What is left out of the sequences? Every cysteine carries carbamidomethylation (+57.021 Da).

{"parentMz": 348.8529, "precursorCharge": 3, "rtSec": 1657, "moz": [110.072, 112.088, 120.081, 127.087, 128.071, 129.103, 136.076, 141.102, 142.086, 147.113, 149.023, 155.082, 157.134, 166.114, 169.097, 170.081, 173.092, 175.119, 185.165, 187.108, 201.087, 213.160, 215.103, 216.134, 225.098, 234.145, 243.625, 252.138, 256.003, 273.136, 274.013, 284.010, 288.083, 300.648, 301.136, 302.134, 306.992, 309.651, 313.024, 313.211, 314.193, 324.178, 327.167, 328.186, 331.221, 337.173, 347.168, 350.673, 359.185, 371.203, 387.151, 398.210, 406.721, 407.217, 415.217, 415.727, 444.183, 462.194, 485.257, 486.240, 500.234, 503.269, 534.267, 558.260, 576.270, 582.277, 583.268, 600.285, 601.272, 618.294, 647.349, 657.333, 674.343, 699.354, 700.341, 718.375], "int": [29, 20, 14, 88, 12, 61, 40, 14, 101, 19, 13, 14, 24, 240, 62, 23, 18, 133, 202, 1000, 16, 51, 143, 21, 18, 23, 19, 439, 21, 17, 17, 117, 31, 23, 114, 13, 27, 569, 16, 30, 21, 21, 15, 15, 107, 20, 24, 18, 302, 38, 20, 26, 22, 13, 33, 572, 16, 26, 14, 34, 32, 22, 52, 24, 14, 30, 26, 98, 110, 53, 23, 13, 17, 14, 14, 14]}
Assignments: 175.119 [y1], 331.221 [y2], 166.114 [y2^2], 503.269 [y4], 252.138 [y4^2], 618.294 [y5], 309.651 [y5^2], 359.185 [y6^2], 415.727 [y7^2], 215.103 [b2], 328.186 [b3], 313.211 [y2-H2O], 314.193 [y2-NH3], 485.257 [y4-H2O], 486.240 [y4-NH3], 243.625 [y4-NH3^2], 600.285 [y5-H2O], 601.272 [y5-NH3], 300.648 [y5-H2O^2], 301.136 [y5-NH3^2], 699.354 [y6-H2O], 700.341 [y6-NH3], 350.673 [y6-NH3^2], 406.721 [y7-H2O^2], 407.217 [y7-NH3^2], 582.277 [b6-NH3], 187.108 [a2], 185.165 [int. VL-CO], 213.160 [int. VL], 288.083 [int. N[+0.9840]GD], 387.151 [int. VN[+0.9840]GD], 444.183 [int. N[+0.9840]GDR], 112.088 [imm(R-NH3)]
Peptide call: DVLVN[+0.9840]GDRR, 0.99
Modifications: deamidation on N5 | Monoisotopic mass: 1043.5360 Da | Precursor mass error: +0.9 ppm | Intensity explained: 78% | Source protein: Myotonin-protein kinase (DMPK, Q09013) | Position in protein: 121-129 | Taxon: Homo sapiens | Neutral mass: 1043.537 Da

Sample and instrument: Sampled organism(s): Homo sapiens. Peptides were generated by digestion with trypsin. Fragmentation technique: HCD.